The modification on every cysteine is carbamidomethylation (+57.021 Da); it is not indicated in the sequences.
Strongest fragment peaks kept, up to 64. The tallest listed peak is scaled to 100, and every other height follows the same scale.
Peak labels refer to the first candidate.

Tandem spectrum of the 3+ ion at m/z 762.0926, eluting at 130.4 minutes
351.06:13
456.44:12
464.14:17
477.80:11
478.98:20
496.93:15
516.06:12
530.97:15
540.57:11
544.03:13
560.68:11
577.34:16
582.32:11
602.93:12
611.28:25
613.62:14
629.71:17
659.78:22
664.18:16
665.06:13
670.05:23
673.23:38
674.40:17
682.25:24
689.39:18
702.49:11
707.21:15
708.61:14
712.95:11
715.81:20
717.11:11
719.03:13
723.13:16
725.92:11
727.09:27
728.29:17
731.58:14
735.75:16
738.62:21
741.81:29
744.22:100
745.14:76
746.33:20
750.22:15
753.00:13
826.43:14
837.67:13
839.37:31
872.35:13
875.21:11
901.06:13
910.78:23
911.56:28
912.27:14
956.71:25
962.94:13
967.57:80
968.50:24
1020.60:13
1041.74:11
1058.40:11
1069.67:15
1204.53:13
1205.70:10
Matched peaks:
ion	m/z
y3 +FGK	351.06
y4 +I	464.14
y5 +I	577.34
y7 +DF	839.37
y14^2	837.67
b6	611.28
b7 +A	682.25
b11	1204.53
b11^2	602.93
b19^2	1069.67
y8 or b17^2	967.57
b11 iso1	1205.70
Proposed sequence: GIALQQAFIYVLQDFIIFGK (confidence 0.99)
Modifications: none
Monoisotopic mass: 2283.2667 Da
Mass error: -4.7 ppm
Cleavages seen: 8 of 19
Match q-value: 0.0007
Measured neutral mass: 2283.256 Da

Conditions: Organism: Pieris rapae rapae. Recorded for this sample: health: wild-caught adult male. Cleaved with trypsin. Spectra were recorded on Orbitrap Fusion Lumos using CID fragmentation. The fragment scans are low resolution (about ±0.5 m/z).